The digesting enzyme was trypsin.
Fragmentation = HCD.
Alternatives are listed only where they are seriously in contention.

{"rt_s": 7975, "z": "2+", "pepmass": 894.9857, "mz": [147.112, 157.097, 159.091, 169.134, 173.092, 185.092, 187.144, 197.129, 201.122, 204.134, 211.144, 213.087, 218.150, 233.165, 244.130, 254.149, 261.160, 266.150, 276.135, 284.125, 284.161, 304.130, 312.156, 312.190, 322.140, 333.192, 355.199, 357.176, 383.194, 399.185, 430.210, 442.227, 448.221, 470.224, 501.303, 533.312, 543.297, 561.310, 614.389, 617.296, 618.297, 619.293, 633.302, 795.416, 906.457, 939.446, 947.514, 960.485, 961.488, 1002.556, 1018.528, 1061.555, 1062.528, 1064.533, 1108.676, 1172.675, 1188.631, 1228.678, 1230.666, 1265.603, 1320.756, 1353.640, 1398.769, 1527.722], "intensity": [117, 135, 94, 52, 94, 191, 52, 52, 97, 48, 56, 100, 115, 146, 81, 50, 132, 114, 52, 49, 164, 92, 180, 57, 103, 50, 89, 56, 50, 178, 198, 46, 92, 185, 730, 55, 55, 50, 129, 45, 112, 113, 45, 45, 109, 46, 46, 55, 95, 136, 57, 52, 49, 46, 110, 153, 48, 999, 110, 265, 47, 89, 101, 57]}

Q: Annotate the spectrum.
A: y1 = 147.112, y2 = 218.150, y5 = 501.303, y6 = 614.389, y9 = 1002.556, y11 = 1172.675, b2 = 185.092, b3 = 284.161, b4 = 399.185, b5 = 470.224, b6 = 617.296, y2-NH3 = 201.122, y11-CH4SO = 1108.676, b3-H2O = 266.150, a2 = 157.097, a5 = 442.227, int. AFG = 276.135, int. PVD = 312.156, int. PSVA = 355.199, int. PVDA = 383.194

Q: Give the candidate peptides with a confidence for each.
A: SPVDAFGLM(ox)QLLPSVAK
Estimated confidence: 0.99
Also possible: none close

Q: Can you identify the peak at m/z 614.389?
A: The signal at m/z 614.389 is annotated y6: the last 6 residues (LPSVAK), charge 1+.

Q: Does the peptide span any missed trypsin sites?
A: No missed cleavages.

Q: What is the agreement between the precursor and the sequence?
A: The deviation from the calculated m/z of 894.9819 is +4.3 ppm.